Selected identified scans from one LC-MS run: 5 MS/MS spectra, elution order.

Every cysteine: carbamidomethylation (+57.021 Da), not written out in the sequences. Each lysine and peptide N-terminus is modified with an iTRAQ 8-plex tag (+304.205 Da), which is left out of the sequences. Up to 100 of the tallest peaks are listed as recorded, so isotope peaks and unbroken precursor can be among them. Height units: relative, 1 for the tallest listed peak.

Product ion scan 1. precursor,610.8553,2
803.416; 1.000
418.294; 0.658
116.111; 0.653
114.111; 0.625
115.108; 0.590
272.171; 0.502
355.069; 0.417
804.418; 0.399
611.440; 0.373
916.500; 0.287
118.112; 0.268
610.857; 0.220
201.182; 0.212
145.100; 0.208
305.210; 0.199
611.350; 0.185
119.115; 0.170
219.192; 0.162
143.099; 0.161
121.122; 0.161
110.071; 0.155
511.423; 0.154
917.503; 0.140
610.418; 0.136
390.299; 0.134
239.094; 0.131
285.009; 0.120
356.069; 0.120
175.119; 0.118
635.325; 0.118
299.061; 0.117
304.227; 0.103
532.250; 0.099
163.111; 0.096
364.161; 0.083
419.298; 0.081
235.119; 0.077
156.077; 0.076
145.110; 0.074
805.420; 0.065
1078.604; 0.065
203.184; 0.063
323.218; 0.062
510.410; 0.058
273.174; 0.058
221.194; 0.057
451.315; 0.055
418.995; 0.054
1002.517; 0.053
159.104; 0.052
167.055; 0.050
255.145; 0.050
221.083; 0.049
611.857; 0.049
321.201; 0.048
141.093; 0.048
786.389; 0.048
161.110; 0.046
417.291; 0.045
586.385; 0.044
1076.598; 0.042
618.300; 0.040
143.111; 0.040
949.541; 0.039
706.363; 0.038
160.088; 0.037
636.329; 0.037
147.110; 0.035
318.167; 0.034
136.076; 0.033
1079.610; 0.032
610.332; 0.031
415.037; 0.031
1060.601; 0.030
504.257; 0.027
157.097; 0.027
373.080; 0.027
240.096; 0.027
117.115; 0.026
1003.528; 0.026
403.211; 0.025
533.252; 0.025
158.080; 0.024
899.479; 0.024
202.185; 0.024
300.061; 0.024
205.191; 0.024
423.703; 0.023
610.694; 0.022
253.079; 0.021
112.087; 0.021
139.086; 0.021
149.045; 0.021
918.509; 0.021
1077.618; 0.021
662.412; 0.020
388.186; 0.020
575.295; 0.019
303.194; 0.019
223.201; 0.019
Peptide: LPAPHEPR (95%)
Labelled peaks: 110.071 [imm H], 112.087 [imm R-NH3], 114.111 [reporter], 115.108 [reporter], 116.111 [reporter], 117.115 [reporter], 118.112 [reporter], 119.115 [reporter], 121.122 [reporter], 175.119 [y1], 255.145 [y2-NH3], 272.171 [y2], 273.174 [y2 iso1], 305.210 [tag ion], 318.167 [y5 2+], 364.161 [internal-PHE], 390.299 [a1], 403.211 [internal-PAPH], 418.294 [b1], 419.298 [b1 iso1], 532.250 [internal-PAPHE], 533.252 [internal-PAPHE iso1], 586.385 [b3], 610.857 [precursor 2+], 618.300 [y5-NH3], 635.325 [y5], 636.329 [y5 iso1], 706.363 [y6], 786.389 [y7-NH3], 803.416 [y7], 804.418 [y7 iso1], 805.420 [y7 iso2], 949.541 [b6]

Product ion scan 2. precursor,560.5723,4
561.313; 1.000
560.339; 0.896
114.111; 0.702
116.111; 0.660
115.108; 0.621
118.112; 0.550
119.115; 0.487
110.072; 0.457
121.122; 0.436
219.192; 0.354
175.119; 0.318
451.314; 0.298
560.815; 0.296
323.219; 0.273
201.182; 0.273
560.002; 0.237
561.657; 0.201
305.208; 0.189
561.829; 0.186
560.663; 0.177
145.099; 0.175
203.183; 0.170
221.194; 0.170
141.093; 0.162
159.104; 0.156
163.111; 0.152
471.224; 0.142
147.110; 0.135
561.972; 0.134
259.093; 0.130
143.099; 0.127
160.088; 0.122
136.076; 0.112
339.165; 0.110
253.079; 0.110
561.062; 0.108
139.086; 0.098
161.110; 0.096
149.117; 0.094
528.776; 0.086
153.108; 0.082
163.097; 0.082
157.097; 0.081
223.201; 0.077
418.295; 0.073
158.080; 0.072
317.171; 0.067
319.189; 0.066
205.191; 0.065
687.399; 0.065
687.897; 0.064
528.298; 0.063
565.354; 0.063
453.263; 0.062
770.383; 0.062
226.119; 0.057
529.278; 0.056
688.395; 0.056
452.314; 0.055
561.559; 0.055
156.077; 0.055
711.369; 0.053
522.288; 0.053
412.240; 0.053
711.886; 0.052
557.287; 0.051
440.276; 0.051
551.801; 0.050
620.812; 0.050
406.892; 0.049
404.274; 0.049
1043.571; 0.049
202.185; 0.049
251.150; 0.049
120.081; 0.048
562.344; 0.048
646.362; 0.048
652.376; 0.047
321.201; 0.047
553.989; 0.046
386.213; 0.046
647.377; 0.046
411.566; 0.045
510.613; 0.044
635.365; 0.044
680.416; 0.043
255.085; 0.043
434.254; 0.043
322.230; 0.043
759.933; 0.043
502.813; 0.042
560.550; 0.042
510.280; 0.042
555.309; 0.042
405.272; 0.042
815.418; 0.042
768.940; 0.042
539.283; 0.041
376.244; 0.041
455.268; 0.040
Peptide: LESIAQHLPEHTQK (90%)
Labelled peaks: 110.072 [imm H], 114.111 [reporter], 115.108 [reporter], 116.111 [reporter], 118.112 [reporter], 119.115 [reporter], 121.122 [reporter], 305.208 [tag ion], 418.295 [b1], 451.314 [y1], 452.314 [y1 iso1], 522.288 [y6 2+], 562.344 [y2-NH3], 647.377 [b9 2+], 680.416 [y3], 711.886 [b10 2+], 1043.571 [y6]

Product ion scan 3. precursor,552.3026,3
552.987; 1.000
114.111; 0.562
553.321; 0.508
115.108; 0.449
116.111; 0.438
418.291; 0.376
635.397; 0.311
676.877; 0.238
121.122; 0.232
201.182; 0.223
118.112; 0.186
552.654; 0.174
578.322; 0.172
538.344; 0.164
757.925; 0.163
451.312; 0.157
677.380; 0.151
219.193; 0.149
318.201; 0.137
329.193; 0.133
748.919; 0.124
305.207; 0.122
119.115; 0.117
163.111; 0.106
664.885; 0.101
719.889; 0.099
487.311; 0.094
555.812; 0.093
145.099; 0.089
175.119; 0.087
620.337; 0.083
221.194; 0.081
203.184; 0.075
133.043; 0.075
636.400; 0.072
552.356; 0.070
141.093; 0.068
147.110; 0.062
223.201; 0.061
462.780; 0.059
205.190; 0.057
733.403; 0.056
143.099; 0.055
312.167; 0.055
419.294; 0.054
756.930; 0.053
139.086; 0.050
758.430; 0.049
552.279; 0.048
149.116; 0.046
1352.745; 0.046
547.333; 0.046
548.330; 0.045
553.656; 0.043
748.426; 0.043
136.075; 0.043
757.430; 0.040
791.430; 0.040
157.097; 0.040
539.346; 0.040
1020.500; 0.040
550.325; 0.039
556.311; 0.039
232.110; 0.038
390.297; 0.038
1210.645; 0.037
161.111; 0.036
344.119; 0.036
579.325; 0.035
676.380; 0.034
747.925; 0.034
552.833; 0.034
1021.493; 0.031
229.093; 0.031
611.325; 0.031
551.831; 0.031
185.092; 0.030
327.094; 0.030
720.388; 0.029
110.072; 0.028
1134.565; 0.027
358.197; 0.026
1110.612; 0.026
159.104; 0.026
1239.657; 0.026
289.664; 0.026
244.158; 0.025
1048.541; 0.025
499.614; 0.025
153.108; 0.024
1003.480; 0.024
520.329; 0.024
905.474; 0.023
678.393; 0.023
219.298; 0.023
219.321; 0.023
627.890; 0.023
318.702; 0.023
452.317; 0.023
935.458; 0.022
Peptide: LCVNNDPSK (99%)
Labelled peaks: 114.111 [reporter], 115.108 [reporter], 116.111 [reporter], 118.112 [reporter], 119.115 [reporter], 121.122 [reporter], 133.043 [imm C(cam)], 305.207 [tag ion], 318.201 [y3 2+], 318.702 [y3 2+ iso1], 344.119 [internal-NND], 390.297 [a1], 418.291 [b1], 419.294 [b1 iso1], 451.312 [y1], 452.317 [y1 iso1], 520.329 [y2-H2O], 538.344 [y2], 539.346 [y2 iso1], 550.325 [a2], 578.322 [b2], 579.325 [b2 iso1], 635.397 [y3], 636.400 [y3 iso1], 733.403 [y4-NH3], 791.430 [b4], 905.474 [b5], 1003.480 [b6-NH3], 1020.500 [b6]

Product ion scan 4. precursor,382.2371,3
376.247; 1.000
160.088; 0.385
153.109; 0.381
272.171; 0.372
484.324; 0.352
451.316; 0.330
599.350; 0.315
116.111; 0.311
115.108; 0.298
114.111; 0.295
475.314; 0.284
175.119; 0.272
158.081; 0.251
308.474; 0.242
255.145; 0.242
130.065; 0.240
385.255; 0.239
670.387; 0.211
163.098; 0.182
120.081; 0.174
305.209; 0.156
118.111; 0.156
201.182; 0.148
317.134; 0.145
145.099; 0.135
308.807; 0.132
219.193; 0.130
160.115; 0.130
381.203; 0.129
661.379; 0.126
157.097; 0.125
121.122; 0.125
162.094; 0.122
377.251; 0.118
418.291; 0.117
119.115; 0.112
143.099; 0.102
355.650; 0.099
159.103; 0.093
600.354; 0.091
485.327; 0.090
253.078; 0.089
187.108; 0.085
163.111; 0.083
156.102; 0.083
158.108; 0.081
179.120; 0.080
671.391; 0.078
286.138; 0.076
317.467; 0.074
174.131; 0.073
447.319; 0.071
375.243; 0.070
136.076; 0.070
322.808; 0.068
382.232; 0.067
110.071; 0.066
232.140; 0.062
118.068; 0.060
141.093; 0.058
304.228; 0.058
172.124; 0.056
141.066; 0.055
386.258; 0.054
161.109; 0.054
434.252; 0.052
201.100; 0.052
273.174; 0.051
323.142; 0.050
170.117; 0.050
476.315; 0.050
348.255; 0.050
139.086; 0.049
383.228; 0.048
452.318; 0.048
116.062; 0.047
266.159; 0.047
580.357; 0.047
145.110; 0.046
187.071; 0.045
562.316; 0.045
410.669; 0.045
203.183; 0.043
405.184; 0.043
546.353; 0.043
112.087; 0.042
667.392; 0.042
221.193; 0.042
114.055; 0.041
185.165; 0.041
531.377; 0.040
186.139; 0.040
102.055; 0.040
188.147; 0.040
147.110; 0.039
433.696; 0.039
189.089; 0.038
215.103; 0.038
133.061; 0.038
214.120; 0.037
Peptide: AVADVIPR (99%)
Labelled peaks: 112.087 [imm R-NH3], 114.111 [reporter], 115.108 [reporter], 116.111 [reporter], 118.111 [reporter], 119.115 [reporter], 121.122 [reporter], 175.119 [y1], 255.145 [y2-NH3], 272.171 [y2], 273.174 [y2 iso1], 286.138 [internal-VAD], 348.255 [a1], 376.247 [b1], 377.251 [b1 iso1], 385.255 [y3], 386.258 [y3 iso1], 447.319 [a2], 475.314 [b2], 476.315 [b2 iso1], 484.324 [y4], 485.327 [y4 iso1], 546.353 [b3], 599.350 [y5], 600.354 [y5 iso1], 661.379 [b4], 670.387 [y6], 671.391 [y6 iso1]

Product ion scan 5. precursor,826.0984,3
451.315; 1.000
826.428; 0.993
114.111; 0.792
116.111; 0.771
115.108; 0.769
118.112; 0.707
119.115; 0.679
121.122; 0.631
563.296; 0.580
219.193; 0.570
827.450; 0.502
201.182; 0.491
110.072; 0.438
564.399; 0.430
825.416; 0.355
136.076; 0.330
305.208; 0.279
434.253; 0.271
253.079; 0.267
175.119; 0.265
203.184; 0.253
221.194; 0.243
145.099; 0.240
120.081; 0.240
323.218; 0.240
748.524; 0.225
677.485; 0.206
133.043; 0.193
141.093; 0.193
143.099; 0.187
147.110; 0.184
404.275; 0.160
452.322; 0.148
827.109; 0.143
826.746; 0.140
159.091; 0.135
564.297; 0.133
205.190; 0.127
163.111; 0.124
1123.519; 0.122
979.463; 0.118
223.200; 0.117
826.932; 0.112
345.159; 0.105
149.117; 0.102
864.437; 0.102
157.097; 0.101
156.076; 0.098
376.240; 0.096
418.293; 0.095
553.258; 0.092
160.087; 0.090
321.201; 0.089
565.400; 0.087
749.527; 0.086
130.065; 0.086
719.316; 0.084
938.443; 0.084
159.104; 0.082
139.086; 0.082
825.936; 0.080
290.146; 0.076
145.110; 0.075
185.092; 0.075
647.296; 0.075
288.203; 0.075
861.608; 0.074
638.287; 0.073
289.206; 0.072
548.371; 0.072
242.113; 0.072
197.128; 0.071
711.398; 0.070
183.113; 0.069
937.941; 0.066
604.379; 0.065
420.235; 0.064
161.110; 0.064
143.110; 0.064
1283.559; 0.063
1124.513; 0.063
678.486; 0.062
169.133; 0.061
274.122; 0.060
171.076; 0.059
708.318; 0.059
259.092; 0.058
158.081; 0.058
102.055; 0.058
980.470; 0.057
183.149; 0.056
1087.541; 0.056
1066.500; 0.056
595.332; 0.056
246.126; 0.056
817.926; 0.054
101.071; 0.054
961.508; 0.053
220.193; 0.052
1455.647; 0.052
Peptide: EEPGFDSGCTACLALIK (99%)
Labelled peaks: 102.055 [imm E], 114.111 [reporter], 115.108 [reporter], 116.111 [reporter], 118.112 [reporter], 119.115 [reporter], 121.122 [reporter], 133.043 [imm C(cam)], 345.159 [internal-ACL], 434.253 [b1], 451.315 [y1], 452.322 [y1 iso1], 563.296 [b2], 564.297 [b2 iso1], 564.399 [y2], 565.400 [y2 iso1], 677.485 [y3], 678.486 [y3 iso1], 748.524 [y4], 749.527 [y4 iso1], 861.608 [y5], 864.437 [b5], 979.463 [b6], 980.470 [b6 iso1], 1066.500 [b7], 1123.519 [b8], 1124.513 [b8 iso1], 1283.559 [b9], 1455.647 [b11]

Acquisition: The sample was prepared from Penaeus vannamei. Shrimp (Penaeus vannamei) were injected with dsRNA against interferon regulatory factor (PvIRF) or control EGFP dsRNA, then infected with white spot syndrome virus 12 h later. Hepatopancreas was collected 12 h after infection, pooled into three subgroups per group, and profiled by iTRAQ quantitative proteomics. The sample: material: hepatopancreas; treatment: white spot syndrome virus infection; time: 12 h post infection. Proteins were proteolysed with trypsin. These spectra were measured on Q Exactive HF.